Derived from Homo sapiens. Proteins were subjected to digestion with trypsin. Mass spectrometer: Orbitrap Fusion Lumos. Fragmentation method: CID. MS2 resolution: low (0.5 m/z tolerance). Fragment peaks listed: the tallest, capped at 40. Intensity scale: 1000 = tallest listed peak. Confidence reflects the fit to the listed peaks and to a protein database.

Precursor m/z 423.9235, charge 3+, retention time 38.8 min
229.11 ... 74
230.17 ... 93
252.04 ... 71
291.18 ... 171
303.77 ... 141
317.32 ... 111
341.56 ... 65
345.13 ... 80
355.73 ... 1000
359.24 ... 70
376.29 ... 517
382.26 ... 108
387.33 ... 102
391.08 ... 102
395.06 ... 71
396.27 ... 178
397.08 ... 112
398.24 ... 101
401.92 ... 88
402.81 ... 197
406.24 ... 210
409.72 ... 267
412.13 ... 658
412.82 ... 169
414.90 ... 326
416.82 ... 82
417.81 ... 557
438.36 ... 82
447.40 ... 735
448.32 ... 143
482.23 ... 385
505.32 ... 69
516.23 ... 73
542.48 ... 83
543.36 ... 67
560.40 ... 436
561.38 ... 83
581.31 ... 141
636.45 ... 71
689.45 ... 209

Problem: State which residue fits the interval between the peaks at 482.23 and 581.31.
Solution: They sit 99.08 apart, and that matches valine (V) (residue mass 99.07).

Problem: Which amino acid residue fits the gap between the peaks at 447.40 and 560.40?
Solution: The distance between the peaks is 113.00, which fits the residue mass of leucine or isoleucine (L/I), 113.08.

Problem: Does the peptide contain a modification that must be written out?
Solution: Yes, this peptide carries a TMT 6/10/11-plex tag on the N-terminus and a TMT 6/10/11-plex tag on K7.

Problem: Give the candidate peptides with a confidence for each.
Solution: (tmt)-DHVELAK(tmt) [99%]

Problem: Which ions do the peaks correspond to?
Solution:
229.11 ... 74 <n/a>
230.17 ... 93 <n/a>
252.04 ... 71 <n/a>
291.18 ... 171 <b3(2+)>
303.77 ... 141 <n/a>
317.32 ... 111 <n/a>
341.56 ... 65 <n/a>
345.13 ... 80 <n/a>
355.73 ... 1000 <b4(2+)>
359.24 ... 70 <y1-NH3>
376.29 ... 517 <y1>
382.26 ... 108 <n/a>
387.33 ... 102 <n/a>
391.08 ... 102 <n/a>
395.06 ... 71 <y5(2+)>
396.27 ... 178 <n/a>
397.08 ... 112 <n/a>
398.24 ... 101 <n/a>
401.92 ... 88 <n/a>
402.81 ... 197 <n/a>
406.24 ... 210 <n/a>
409.72 ... 267 <n/a>
412.13 ... 658 <b5(2+)>
412.82 ... 169 <n/a>
414.90 ... 326 <n/a>
416.82 ... 82 <n/a>
417.81 ... 557 <n/a>
438.36 ... 82 <n/a>
447.40 ... 735 <y2>
448.32 ... 143 <y2 13C>
482.23 ... 385 <b2>
505.32 ... 69 <n/a>
516.23 ... 73 <n/a>
542.48 ... 83 <n/a>
543.36 ... 67 <n/a>
560.40 ... 436 <y3>
561.38 ... 83 <y3 13C>
581.31 ... 141 <b3>
636.45 ... 71 <n/a>
689.45 ... 209 <y4>

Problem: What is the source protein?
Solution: Pentatricopeptide repeat-containing protein 2, mitochondrial (PTCD2, Q8WV60), residues 106 to 112.

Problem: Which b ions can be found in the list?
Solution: b2, b3, b4 and b5.

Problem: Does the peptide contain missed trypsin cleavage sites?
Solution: No site was missed.

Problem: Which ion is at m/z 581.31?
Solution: The peak at m/z 581.31 is b3: the first 3 residues (DHV), charge 1+.